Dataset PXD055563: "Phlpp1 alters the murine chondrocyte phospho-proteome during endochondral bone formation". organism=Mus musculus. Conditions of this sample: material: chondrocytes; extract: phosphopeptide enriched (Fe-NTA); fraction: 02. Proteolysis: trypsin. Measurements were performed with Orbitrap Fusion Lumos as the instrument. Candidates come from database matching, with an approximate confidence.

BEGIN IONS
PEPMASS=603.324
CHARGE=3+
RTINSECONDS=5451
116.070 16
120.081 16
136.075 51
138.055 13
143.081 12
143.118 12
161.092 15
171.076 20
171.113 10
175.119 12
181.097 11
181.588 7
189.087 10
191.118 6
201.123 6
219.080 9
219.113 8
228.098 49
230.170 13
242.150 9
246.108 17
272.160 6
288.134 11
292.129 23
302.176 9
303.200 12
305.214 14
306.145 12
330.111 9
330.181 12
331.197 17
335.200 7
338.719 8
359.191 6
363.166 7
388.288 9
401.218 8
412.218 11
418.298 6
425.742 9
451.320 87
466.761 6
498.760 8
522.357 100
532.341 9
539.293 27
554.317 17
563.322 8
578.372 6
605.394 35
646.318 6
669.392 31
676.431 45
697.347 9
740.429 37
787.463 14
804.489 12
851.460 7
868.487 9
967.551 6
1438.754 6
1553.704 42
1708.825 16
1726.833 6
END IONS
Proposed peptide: STGLAFSLYQAM(ox)AK(tmtpro), probability 99%
Modified residues: oxidation on M12 and a TMTpro tag on K14
Chemical formula: C75[13C]7H131N17[15N]2O24S
Theoretical neutral mass: 1806.9511 Da
Backbone bonds with an ion: 8 of 13
Protein match: Serpin H1 (Serpinh1, P19324)
Observed mass: 1806.950 Da
Order not shown by the fragments: S1-T2, A5-Y9
Identified fragments: [(451.32, "y1"), (522.36, "y2"), (669.39, "y3"), (335.20, "y3^2"), (740.43, "y4"), (868.49, "y5"), (189.09, "b2"), (246.11, "b3"), (359.19, "b4"), (605.39, "y3-CH4SO"), (303.20, "y3-CH4SO^2"), (676.43, "y4-CH4SO"), (804.49, "y5-CH4SO"), (851.46, "y5-NH3"), (967.55, "y6-CH4SO"), (171.08, "b2-H2O"), (228.10, "b3-H2O"), (412.22, "b5-H2O"), (646.32, "b7-H2O"), (161.09, "a2"), (331.20, "a4"), (143.12, "int. GL-CO"), (171.11, "int. GL"), (191.12, "int. AF-CO"), (201.12, "int. SL"), (219.08, "int. AM(ox)"), (219.11, "int. AF"), (242.15, "int. GLA"), (272.16, "int. TGL"), (288.13, "int. AFS-H2O"), (292.13, "int. YQ"), (306.15, "int. AFS"), (363.17, "int. YQA"), (120.08, "imm F"), (136.08, "imm Y"), (305.21, "intact tag")]